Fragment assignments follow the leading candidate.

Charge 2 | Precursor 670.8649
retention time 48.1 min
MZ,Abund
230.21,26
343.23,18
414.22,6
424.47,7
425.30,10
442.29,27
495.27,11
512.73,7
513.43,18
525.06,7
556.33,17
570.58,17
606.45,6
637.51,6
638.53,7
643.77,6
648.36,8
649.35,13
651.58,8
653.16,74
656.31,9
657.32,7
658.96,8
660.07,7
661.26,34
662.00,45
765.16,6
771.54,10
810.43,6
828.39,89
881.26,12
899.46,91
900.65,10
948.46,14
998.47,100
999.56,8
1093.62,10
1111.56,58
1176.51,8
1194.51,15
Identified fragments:
y4: 556.33
y6 +TN: 771.54
y7 +G: 828.39
y8 +A: 899.46
y9 +V: 998.47
y10 +I: 1111.56
b2 +TQ: 230.21
b3 +I: 343.23
b4 +V: 442.29
b5 +A: 513.43
b6 +G: 570.58
b9 +TNY: 948.46
b11 +FV: 1194.51
y7-H2O: 810.43
y10-H2O: 1093.62
b4-H2O: 424.47
b4-NH3: 425.30
b5-H2O: 495.27
b11-H2O: 1176.51
a4: 414.22
p-H2O^2+: 662.00
y8 isotope: 900.65
y9 isotope: 999.56
Peptide: TQIVAGTNYFVK (99%)
Mods: none
Molecular formula: C62H97N15O18
Calculated monoisotopic mass: 1339.7136 Da
Precursor error: +1.2 ppm
Bonds covered: 8 of 11
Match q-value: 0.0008
Order taken from the database: T1-Q2, T7-N8, F10-V11

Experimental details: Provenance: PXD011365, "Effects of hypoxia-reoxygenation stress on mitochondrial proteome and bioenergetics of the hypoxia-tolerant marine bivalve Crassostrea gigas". Organism of origin: Magallana gigas. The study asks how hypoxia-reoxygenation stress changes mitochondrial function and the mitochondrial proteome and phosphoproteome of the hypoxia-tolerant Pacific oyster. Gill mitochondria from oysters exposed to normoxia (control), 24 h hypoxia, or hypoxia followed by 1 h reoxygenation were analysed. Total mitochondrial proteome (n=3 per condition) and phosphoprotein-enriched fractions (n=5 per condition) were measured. The proteins were cleaved with trypsin. Spectra were acquired by CID fragmentation. Fragment m/z values are accurate only to about 0.5.